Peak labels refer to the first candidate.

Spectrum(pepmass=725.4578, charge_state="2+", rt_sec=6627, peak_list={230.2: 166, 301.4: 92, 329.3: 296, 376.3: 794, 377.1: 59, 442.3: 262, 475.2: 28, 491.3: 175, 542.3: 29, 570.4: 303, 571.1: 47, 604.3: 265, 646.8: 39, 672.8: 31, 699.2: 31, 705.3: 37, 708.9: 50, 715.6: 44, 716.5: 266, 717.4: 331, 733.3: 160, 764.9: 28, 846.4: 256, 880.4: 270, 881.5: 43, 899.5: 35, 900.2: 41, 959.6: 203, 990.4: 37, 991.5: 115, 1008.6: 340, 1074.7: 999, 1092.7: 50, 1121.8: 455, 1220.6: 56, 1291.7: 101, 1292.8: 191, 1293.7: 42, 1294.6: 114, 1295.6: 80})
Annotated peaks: 376.3 y1; 491.3 y2; 604.3 y3; 717.4 y4; 880.4 y5; 1008.6 y6; 1121.8 y7; 329.3 b1; 442.3 b2; 570.4 b3; 733.3 b4; 846.4 b5; 959.6 b6; 1074.7 b7; 699.2 y4-H2O; 991.5 y6-NH3; 715.6 b4-H2O; 301.4 a1; 542.3 a3; 705.3 a4; 377.1 y1 13C; 881.5 y5 13C
Possible peptides:
1. (tmt)-VIQYLLDK(tmt) - high
Modifications: a TMT 6/10/11-plex tag on the N-terminus and a TMT 6/10/11-plex tag on K8 | Elemental formula: C63[13C]8H118N12[15N]2O17 | Intensity explained: 80% | Protein's organism: Mus musculus | Precursor neutral mass: 1448.901 Da

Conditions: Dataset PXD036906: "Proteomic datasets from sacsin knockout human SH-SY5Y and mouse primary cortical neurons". Biological source: Mus musculus. Protease used: trypsin. Method used for fragmentation: CID. Fragment masses are of low resolution, good to about 0.5 m/z.